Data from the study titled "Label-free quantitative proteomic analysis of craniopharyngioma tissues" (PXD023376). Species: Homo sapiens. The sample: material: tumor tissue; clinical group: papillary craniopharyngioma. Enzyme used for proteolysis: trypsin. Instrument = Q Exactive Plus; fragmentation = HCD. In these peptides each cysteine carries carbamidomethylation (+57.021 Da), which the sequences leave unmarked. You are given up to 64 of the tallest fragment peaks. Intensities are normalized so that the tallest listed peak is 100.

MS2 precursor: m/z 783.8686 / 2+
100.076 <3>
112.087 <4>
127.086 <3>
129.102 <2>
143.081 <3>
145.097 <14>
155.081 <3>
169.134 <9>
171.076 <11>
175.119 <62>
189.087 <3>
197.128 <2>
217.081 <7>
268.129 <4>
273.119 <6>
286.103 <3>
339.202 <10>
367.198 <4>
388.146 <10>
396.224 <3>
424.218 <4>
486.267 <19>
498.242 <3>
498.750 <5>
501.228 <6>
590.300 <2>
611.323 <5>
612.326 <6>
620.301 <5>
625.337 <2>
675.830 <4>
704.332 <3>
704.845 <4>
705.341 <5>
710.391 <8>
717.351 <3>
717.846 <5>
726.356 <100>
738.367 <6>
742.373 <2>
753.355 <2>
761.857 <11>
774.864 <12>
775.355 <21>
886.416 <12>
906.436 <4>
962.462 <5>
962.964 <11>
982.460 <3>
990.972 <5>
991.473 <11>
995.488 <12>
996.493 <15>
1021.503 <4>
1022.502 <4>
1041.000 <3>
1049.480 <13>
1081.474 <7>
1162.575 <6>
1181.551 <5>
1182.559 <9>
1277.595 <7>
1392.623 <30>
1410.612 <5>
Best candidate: DTGNLYCTRPVDR (prob. 0.99)
Precursor error: -1.9 ppm
Explained intensity: 60%
Bond coverage: 7 of 12
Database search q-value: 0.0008
From protein: Desmocollin-2 (DSC2, Q02487)
Location: 191-203
Protein's organism: Homo sapiens
Stretches of unproven order: G3-N4, Y6-R9, P10-V11
Ions assigned:
ion	m/z
y1	175.119
y4	486.267
y9^2	590.300
y11^2	675.830
y12^2	726.356
b2	217.081
b4	388.146
b5	501.228
b9	1081.474
b11	1277.595
b12	1392.623
y2-NH3	273.119
y5-NH3	625.337
y7-NH3	886.416
y8-NH3	1049.480
y9-NH3	1162.575
y12-H2O^2	717.351
y12-NH3^2	717.846
a2	189.087
prec-H2O^2	774.864
prec-NH3^2	775.355
int PV-CO	169.134
int PV	197.128
imm R-NH3	112.087